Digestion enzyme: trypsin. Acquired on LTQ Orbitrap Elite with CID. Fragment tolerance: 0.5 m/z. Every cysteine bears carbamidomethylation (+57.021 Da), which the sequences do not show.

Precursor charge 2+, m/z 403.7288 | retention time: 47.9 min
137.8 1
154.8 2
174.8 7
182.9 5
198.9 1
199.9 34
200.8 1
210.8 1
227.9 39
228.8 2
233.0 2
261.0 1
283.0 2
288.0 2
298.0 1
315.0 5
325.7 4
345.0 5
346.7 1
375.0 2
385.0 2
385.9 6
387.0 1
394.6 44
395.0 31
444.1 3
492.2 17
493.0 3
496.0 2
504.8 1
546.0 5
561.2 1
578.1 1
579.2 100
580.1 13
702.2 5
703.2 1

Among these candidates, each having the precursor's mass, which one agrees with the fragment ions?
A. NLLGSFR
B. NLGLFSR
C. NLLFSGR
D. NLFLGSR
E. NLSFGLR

E: NLSFGLR. Matching the b and y ions to the spectrum gives 4 for A, 4 for B, 4 for C, 5 for D and 8 for E.

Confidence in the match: confident, 99%
Peak assignments: y1 at 174.8, a2 at 199.9, b2 at 227.9, y2 at 288.0, b3 at 315.0, y3 at 345.0, prec-H2O++ at 394.6, b4-H2O at 444.1, y4 at 492.2, y4 iso1 at 493.0, y5 at 579.2, y5 iso1 at 580.1